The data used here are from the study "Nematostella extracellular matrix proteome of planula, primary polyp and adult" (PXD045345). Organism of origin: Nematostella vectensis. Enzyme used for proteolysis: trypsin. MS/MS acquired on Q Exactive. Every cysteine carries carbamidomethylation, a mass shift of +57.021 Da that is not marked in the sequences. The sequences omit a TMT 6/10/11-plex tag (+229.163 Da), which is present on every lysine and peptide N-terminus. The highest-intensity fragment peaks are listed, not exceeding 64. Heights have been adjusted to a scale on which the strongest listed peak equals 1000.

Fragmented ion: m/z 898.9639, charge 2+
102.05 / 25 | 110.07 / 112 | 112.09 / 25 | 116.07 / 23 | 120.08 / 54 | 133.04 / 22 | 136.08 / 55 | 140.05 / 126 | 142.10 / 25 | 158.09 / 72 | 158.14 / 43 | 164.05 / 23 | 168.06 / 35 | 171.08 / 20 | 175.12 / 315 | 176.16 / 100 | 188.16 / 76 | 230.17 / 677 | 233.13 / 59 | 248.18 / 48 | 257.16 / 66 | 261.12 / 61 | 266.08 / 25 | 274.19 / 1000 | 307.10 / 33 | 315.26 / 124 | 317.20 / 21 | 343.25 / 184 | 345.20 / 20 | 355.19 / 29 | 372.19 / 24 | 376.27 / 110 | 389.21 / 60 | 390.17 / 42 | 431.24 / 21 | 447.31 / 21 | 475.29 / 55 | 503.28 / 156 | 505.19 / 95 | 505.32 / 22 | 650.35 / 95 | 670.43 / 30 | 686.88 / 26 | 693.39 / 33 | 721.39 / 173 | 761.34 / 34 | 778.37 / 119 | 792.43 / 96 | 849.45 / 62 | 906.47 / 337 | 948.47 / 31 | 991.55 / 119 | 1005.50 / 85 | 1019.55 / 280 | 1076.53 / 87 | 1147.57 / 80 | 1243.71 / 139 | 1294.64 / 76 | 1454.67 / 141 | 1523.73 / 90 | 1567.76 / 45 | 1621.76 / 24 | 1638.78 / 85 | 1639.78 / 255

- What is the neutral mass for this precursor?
  A neutral mass of 1795.913 Da follows from (m/z − 1.00728) × 2.

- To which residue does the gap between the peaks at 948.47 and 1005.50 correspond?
  Here the gap is 57.03, a match for glycine (G) with its residue mass of 57.02.

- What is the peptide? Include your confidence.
  LCFAAGGIPYEDVR
Certainty: 99%

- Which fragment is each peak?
  102.05 [imm E]; 112.09 [imm R-NH3]; 120.08 [imm F]; 133.04 [imm C(cam)]; 136.08 [imm Y]; 158.09 [y1-NH3]; 175.12 [y1]; 230.17 [tag ion]; 233.13 [internal PY-CO]; 257.16 [y2-NH3]; 261.12 [internal PY]; 274.19 [y2]; 315.26 [a1]; 343.25 [b1]; 372.19 [y3-NH3]; 389.21 [y3]; 390.17 [internal PYE]; 475.29 [a2]; 503.28 [b2]; 505.19 [internal PYED]; 650.35 [b3]; 693.39 [a4]; 721.39 [b4]; 761.34 [y6-NH3]; 778.37 [y6]; 792.43 [b5]; 849.45 [b6]; 906.47 [b7]; 948.47 [y8]; 991.55 [a8]; 1005.50 [y9]; 1019.55 [b8]; 1076.53 [y10]; 1147.57 [y11]; 1294.64 [y12]; 1454.67 [y13]; 1523.73 [b12]

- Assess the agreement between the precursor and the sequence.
  The theoretical m/z is 898.9638, which gives an error of +0.1 ppm.

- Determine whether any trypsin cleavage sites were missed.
  None present.

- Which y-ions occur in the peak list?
  y1, y2, y3, y6, y8, y9, y10, y11, y12 and y13.